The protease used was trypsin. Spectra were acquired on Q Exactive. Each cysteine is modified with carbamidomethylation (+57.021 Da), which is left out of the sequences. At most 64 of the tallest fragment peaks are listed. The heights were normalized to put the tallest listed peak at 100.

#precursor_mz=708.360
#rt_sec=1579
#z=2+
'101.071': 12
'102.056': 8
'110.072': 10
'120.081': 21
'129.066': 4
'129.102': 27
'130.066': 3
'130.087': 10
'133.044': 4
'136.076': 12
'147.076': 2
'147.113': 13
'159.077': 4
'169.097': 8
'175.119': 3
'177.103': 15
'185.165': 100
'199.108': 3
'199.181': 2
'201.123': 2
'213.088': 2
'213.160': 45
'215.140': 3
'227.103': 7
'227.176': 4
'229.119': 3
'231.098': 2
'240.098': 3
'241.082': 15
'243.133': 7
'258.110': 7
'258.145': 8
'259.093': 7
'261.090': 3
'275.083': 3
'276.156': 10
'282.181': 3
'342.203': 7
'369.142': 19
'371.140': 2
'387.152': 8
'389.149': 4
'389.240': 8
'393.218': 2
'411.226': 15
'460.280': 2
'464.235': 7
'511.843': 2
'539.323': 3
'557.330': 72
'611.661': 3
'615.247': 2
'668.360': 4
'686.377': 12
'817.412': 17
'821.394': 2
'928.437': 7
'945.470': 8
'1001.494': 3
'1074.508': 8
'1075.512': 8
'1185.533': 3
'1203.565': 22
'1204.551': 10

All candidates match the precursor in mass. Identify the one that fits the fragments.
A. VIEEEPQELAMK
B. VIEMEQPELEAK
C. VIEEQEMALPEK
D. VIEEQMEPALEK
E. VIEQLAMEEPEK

Choice D (VIEEQMEPALEK).

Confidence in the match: secure
Assigned peaks: y1 147.11; y2 276.16; y3 389.24; y4 460.28; y5 557.33; y6 686.38; y7 817.41; y8 945.47; y9 1074.51; y10 1203.57; b2 213.16; b3 342.20; y1-H2O 129.10; y1-NH3 130.09; y2-H2O 258.15; y5-H2O 539.32; y6-H2O 668.36; y8-NH3 928.44; y8-H2O++ 464.24; y10-H2O 1185.53; a2 185.17; int PA 169.10; int EP-CO 199.11; int IE-CO 215.14; int EP 227.10; int EE-CO 231.10; int EQ-H2O 240.10; int EE-H2O 241.08; int IE 243.13; int EQ 258.11; int EE 259.09; int ME 261.09; int PAL 282.18; int EEQ-H2O 369.14; int EQM-H2O 371.14; int EEQ 387.15; int EQM 389.15; int EPAL 411.23; Imm-Q 101.07; Imm-E 102.06; y9 M+1 1075.51